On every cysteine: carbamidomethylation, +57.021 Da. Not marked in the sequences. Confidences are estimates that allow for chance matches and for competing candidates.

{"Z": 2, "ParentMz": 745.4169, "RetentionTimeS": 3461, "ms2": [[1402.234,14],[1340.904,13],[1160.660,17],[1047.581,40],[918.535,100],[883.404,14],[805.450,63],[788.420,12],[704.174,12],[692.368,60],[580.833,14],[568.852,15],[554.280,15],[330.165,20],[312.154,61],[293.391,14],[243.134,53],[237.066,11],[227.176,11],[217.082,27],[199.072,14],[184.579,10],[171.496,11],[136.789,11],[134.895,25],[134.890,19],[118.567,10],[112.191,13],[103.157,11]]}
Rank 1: ESILELITSRSNK [99%]
Calculated monoisotopic mass: 1488.8148 Da; Error: +3.0 ppm; Matched intensity: 72%; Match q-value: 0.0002; Precursor neutral mass: 1488.819 Da; Order not fixed by the main ion series: E1-S2, T8-K13
Assigned peaks: 199.072 [b2-H2O]; 217.082 [b2]; 227.176 [internal-IL]; 243.134 [internal-LE]; 312.154 [b3-H2O]; 330.165 [b3]; 554.280 [b5-H2O]; 580.833 [y10++]; 692.368 [y6]; 788.420 [y7-NH3]; 805.450 [y7]; 918.535 [y8]; 1047.581 [y9]; 1160.660 [y10]

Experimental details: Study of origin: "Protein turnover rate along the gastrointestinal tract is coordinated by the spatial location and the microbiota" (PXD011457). The sample was prepared from Mus musculus. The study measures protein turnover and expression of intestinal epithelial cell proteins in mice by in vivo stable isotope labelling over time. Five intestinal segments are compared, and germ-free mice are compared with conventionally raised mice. Experimental condition: treatment: germ-free. Protease used: trypsin. How were the ions fragmented? By HCD.